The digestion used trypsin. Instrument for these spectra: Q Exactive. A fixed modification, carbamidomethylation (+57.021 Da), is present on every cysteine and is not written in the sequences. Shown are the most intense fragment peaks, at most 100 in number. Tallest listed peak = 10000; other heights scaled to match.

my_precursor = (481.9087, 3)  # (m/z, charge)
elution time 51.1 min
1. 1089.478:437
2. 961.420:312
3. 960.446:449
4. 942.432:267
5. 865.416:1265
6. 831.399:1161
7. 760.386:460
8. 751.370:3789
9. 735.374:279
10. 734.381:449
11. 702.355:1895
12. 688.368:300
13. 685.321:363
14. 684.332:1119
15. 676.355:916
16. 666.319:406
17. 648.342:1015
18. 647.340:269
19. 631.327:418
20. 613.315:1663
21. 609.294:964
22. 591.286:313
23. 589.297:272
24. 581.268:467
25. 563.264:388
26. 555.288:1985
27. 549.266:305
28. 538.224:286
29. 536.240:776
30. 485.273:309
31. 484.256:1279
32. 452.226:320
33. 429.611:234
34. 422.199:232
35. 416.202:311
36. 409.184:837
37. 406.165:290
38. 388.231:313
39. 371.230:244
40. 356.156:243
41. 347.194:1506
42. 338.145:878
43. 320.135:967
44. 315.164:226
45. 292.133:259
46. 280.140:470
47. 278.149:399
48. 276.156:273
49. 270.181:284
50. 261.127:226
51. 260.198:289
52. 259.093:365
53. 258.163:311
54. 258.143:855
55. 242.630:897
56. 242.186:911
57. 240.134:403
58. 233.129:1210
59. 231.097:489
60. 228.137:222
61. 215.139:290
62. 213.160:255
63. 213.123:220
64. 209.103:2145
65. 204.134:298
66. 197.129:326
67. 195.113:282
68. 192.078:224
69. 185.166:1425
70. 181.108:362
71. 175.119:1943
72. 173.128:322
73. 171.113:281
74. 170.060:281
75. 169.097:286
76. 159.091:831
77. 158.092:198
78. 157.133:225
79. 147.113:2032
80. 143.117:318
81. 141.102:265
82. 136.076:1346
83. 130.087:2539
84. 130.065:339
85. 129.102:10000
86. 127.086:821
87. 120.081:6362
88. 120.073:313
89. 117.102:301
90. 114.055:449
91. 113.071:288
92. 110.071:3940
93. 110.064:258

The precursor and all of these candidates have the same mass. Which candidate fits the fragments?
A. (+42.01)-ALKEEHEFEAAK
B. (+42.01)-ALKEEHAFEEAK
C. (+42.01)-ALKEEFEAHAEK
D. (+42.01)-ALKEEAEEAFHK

The answer is C. The counts of b and y ions that match are 8 for A, 10 for B, 17 for C and 10 for D.

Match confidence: 0.99
Labelled peaks: y(1) = 147.113 | y(2) = 276.156 | y(3) = 347.194 | y(4) = 484.256 | y(4)^2 = 242.630 | y(5) = 555.288 | y(5)^2 = 278.149 | y(6) = 684.332 | y(7) = 831.399 | y(7)^2 = 416.202 | y(8) = 960.446 | y(9) = 1089.478 | y(10)^2 = 609.294 | b(1) = 114.055 | b(5) = 613.315 | b(6) = 760.386 | b(9)^2 = 549.266 | y(1)-H2O = 129.102 | y(1)-NH3 = 130.087 | y(2)-H2O = 258.143 | y(6)-H2O = 666.319 | y(8)-H2O = 942.432 | y(9)-H2O^2 = 536.240 | internal AHA = 280.140 | internal EAH-H2O = 320.135 | internal EAH = 338.145 | internal LKE = 371.230 | internal EEF = 406.165 | internal EAHA = 409.184 | imm H = 110.071 | imm F = 120.081